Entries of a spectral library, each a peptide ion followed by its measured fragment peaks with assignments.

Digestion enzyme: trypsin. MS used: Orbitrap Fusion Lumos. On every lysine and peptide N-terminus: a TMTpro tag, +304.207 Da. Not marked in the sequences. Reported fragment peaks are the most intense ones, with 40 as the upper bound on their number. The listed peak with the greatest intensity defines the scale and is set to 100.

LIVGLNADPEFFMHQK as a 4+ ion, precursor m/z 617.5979
#1 2352.508/10
#2 1925.177/10
#3 1566.366/11
#4 847.476/17 y4
#5 843.478/13
#6 822.470/26
#7 777.479/11
#8 765.483/10
#9 762.468/16
#10 745.307/18
#11 741.870/14 y9++
#12 728.430/12
#13 716.436/35 y3
#14 687.472/88 b4
#15 684.361/71 y8++
#16 630.451/24 b3
#17 602.419/19
#18 599.388/39
#19 579.378/22 y2
#20 571.813/13
#21 533.321/11
#22 531.383/94 b2
#23 517.365/79
#24 498.340/21
#25 451.320/51 y1
#26 418.299/59 b1
#27 404.283/93
#28 390.304/22 a1
#29 388.287/12
#30 385.255/15
#31 376.287/15
#32 374.171/13 internal-PEF
#33 358.721/13 y3++
#34 305.213/21 intact tag
#35 272.172/22
#36 230.170/10
#37 227.102/12 internal-PE
#38 226.829/100
#39 226.813/88
#40 159.092/30
Confidence: very high

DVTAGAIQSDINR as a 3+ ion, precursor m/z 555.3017
#1 973.506/14 y9
#2 932.543/5 b7
#3 845.444/22 y7
#4 819.547/5
#5 819.452/90 b6
#6 791.457/24 a6
#7 748.415/100 b5
#8 745.386/5
#9 732.361/94 y6
#10 715.338/28 y6-NH3
#11 714.353/23 y6-H2O
#12 691.394/20 b4
#13 620.357/56 b3
#14 604.303/82 y5
#15 602.347/50 b3-H2O
#16 527.362/29
#17 527.315/5
#18 519.310/33 b2
#19 517.272/23 y4
#20 508.341/9
#21 491.313/8 a2
#22 451.320/7
#23 420.241/42 b1
#24 418.298/67
#25 402.245/51 y3
#26 392.248/8 a1
#27 390.303/19
#28 374.711/19
#29 357.680/15 y6-H2O++
#30 346.202/11
#31 337.195/46
#32 305.214/17 intact tag
#33 301.678/18
#34 289.161/13 y2
#35 272.135/11 y2-NH3
#36 255.108/5
#37 242.149/6 internal-IQ
#38 230.170/6
#39 226.822/34
#40 175.118/17 y1
Confidence: very high